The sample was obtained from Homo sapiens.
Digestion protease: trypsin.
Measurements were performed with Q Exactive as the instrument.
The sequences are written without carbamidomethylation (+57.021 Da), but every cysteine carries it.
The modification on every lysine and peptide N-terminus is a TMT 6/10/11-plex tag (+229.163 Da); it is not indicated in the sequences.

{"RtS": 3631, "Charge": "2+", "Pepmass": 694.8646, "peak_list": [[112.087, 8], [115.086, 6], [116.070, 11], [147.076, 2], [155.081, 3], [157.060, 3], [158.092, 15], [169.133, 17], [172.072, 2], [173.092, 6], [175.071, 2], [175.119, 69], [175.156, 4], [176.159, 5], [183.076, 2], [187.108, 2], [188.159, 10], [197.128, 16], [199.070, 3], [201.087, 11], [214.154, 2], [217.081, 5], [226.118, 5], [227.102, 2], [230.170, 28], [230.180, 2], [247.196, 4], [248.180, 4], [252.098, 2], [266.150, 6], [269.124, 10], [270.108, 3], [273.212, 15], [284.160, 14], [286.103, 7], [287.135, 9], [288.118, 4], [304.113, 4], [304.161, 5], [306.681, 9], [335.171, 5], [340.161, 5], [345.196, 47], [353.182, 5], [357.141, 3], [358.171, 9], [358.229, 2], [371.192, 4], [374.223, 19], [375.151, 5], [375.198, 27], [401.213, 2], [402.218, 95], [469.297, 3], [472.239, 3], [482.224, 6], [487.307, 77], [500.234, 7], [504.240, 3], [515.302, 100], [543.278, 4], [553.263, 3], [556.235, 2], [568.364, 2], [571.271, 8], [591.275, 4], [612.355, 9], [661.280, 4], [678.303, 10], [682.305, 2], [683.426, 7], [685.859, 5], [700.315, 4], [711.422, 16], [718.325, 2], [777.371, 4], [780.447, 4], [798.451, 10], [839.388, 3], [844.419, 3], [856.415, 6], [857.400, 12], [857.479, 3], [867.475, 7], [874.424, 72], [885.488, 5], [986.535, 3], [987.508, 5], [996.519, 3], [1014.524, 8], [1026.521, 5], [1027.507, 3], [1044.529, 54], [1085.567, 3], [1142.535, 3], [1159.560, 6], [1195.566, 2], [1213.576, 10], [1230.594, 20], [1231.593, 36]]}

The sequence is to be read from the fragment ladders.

From precursor m/z 694.8646 and charge 2+, the neutral mass comes to 1387.715 Da.

y ions read from the C-terminal end; the starting point is water plus a proton (19.018):
y1 175.119: +156.101 = R
y2 304.161: +129.042 = E
y3 375.198: +71.037 = A
y4 504.240: +129.042 = E
y5 591.275: +87.035 = S
y6 678.303: +87.028 = S
y7 777.371: +99.068 = V
y8 874.424: +97.053 = P
y9 987.508: +113.084 = L/I
y10 1044.529: +57.021 = G
From the final y ion to the full peptide (MH+): 344.19 = D with the terminal +229.16

b ladder, starting at 1.007 for a proton, read from the N-terminus:
b1 345.196: +344.189 = D with the terminal +229.16
b2 402.218: +57.022 = G
b3 515.302: +113.084 = L/I
b4 612.355: +97.053 = P
b5 711.422: +99.067 = V
b6 798.451: +87.029 = S
b7 885.488: +87.037 = S
b8 1014.524: +129.036 = E
b9 1085.567: +71.043 = A
Gap between the last b ion and the whole peptide (MH+, less water): 285.14 = possibly E + R, or V + W

The peptide that matches is DGIPVSSEAER, with a calculated mass of 1387.715 Da. Telling L from I takes more than these masses.

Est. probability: 0.99
Annotation: 112.087 Imm-R-NH3; 147.076 internal SS-CO; 157.060 internal SS-H2O; 158.092 y1-NH3; 169.133 internal PV-CO; 173.092 internal EA-CO; 175.071 internal SS; 175.119 y1; 183.076 internal EA-H2O; 187.108 internal VS; 197.128 internal PV; 199.070 internal SE-H2O; 201.087 internal EA; 217.081 internal SE; 230.170 intact tag; 266.150 internal PVS-H2O; 270.108 internal SEA-H2O; 284.160 internal PVS; 286.103 internal SSE-H2O; 287.135 y2-NH3; 288.118 internal SEA; 304.113 internal SSE; 304.161 y2; 345.196 b1; 358.171 y3-NH3; 371.192 internal PVSS; 374.223 a2; 375.151 internal SSEA; 375.198 y3; 402.218 b2; 487.307 a3; 500.234 internal PVSSE; 504.240 y4; 515.302 b3; 571.271 internal PVSSEA; 591.275 y5; 612.355 b4; 661.280 y6-NH3; 678.303 y6; 683.426 a5; 685.859 precursor-H2O^2; 711.422 b5; 777.371 y7; 780.447 b6-H2O; 798.451 b6; 856.415 y8-H2O; 857.400 y8-NH3; 867.475 b7-H2O; 874.424 y8; 885.488 b7; 986.535 a8; 987.508 y9; 996.519 b8-H2O; 1014.524 b8; 1026.521 y10-H2O; 1027.507 y10-NH3; 1044.529 y10; 1085.567 b9